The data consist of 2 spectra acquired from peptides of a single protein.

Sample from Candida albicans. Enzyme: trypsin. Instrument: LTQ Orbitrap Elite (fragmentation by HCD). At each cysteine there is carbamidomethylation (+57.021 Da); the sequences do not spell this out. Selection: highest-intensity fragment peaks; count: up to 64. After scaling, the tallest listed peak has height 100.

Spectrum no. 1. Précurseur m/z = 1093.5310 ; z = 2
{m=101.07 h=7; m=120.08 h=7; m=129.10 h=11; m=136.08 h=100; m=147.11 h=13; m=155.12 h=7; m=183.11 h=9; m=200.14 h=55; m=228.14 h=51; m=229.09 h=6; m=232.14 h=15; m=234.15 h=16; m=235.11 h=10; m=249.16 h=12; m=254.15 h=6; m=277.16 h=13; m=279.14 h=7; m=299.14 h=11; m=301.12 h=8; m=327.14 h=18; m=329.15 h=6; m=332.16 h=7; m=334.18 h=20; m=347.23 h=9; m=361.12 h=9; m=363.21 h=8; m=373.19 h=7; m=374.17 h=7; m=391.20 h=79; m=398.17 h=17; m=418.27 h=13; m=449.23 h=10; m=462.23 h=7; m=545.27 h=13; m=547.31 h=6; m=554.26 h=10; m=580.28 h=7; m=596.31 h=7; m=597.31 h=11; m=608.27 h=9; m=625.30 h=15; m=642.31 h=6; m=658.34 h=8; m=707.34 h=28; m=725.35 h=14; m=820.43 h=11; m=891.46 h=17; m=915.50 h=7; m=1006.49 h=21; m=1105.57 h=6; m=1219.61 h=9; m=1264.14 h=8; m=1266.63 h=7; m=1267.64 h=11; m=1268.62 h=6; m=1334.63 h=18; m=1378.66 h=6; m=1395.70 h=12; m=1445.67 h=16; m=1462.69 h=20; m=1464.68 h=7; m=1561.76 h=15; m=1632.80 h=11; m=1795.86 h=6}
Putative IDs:
1. NLYYAVQDNVDALCEALSK (confidence 99%)
Fragment annotation:
* 136.08 = immonium Y
* 391.20 = b3
* 200.14 = a2
* 228.14 = b2
* 707.34 = y6
* 1006.49 = y9
* 1462.69 = y13
* 334.18 = int. YAV
* 1334.63 = y12
* 327.14 = int. YY
* 891.46 = y8
* 398.17 = int. YYA
* 1445.67 = y13-NH3
* 234.15 = y2
* 1561.76 = y14
* 625.30 = b5
* 277.16 = int. LY
* 418.27 = y4
* 147.11 = y1
* 249.16 = int. LY-CO
* 820.43 = y7
* 299.14 = int. YY-CO
* 597.31 = a5
* 129.10 = y1-H2O
* 1632.80 = y15
* 554.26 = b4
* 235.11 = int. YA
* 608.27 = b5-NH3
* 1219.61 = y11
* 361.12 = int. CEA
* 347.23 = y3
* 363.21 = a3
* 462.23 = int. YAVQ
* 374.17 = b3-NH3
* 101.07 = immonium Q
* 373.19 = b3-H2O
* 1105.57 = y10
* 329.15 = int. DNV
* 1795.86 = y16
* 547.31 = y5

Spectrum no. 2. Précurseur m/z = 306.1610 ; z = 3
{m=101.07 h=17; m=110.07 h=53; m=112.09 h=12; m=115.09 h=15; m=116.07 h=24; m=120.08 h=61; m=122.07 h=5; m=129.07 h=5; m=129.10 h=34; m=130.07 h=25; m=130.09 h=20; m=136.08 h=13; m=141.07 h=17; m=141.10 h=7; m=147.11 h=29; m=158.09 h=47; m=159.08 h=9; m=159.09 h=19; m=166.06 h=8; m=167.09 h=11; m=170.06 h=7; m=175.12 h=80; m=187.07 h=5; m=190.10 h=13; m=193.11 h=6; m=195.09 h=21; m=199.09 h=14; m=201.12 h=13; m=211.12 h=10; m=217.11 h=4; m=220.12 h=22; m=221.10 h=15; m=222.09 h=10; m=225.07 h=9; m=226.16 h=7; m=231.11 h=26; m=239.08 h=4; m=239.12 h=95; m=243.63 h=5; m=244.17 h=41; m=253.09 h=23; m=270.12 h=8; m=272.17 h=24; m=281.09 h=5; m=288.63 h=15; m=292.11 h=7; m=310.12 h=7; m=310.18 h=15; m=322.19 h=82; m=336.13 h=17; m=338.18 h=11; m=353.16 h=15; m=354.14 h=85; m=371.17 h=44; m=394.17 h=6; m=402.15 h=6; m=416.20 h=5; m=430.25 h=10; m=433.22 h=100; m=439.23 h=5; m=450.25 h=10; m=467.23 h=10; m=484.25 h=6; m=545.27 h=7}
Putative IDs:
1. THDIQFR (confidence 99%)
Fragment annotation:
* 433.22 = y3-NH3
* 239.12 = b2
* 354.14 = b3
* 322.19 = y2
* 175.12 = y1
* 120.08 = immonium F
* 110.07 = immonium H
* 158.09 = y1-NH3
* 253.09 = int. HD
* 101.07 = immonium Q
* 336.13 = b3-H2O
* 221.10 = b2-H2O
* 112.09 = immonium R-NH3
* 211.12 = a2
* 450.25 = y3
* 467.23 = b4
* 439.23 = a4
* 217.11 = y3-NH3(2+)

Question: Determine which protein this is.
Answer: Aldehyde dehydrogenase (CAALFM_C100410CA, A0A1D8PC76).

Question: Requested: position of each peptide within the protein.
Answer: THDIQFR (45-51), NLYYAVQDNVDALCEALSK (57-75).

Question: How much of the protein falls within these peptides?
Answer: Sequence coverage: 26/542 residues, 5%.